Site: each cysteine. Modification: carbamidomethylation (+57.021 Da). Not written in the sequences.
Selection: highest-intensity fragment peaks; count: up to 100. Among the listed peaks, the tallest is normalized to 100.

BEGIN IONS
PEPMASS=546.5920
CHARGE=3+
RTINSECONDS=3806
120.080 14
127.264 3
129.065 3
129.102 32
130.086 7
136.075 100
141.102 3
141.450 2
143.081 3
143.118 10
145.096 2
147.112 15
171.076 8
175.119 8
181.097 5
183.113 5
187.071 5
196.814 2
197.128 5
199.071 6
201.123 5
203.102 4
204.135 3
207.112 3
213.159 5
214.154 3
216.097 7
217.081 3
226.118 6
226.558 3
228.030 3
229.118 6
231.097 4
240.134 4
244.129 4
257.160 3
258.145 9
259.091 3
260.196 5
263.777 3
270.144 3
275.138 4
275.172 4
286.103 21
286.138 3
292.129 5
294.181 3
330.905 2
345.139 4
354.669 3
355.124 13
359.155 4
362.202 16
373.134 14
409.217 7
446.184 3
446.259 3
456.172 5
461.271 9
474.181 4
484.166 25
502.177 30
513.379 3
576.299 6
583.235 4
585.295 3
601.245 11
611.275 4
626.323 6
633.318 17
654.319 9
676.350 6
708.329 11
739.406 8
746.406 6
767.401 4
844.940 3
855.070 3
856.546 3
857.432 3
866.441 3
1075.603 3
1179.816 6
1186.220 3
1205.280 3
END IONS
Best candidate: [Delta:H(2)C(2)]-SGDSEVYQLGDVSQK [90%]
Calculated monoisotopic mass: 1636.7580 Da; Species: Homo sapiens; Stretches of unproven order: S1-G2, Y7-Q8
Annotated peaks:
129.102 y1-H2O
130.086 y1-NH3
136.075 immonium Y
143.081 a2
147.112 y1
171.076 b2
199.071 int SE-H2O
201.123 int EV-CO
216.097 int SQ
217.081 int SE
229.118 int EV
257.160 y2-H2O
258.145 y2-NH3
275.172 y2
286.103 b3
286.138 int LGD
292.129 int YQ
345.139 a4
355.124 b4-H2O
359.155 int GDVS
362.202 y3
373.134 b4
461.271 y4
474.181 a5
484.166 b5-H2O
502.177 b5
576.299 y5
583.235 b6-H2O
601.245 b6
633.318 y6
746.406 y7
857.432 y8-NH3

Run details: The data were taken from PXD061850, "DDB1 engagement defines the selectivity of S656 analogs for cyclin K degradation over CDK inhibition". The origin of the sample is Homo sapiens. Conditions of this sample: strain: OCI-AML5; material: cells. The sample was digested using trypsin. Setup: Q Exactive HF, HCD.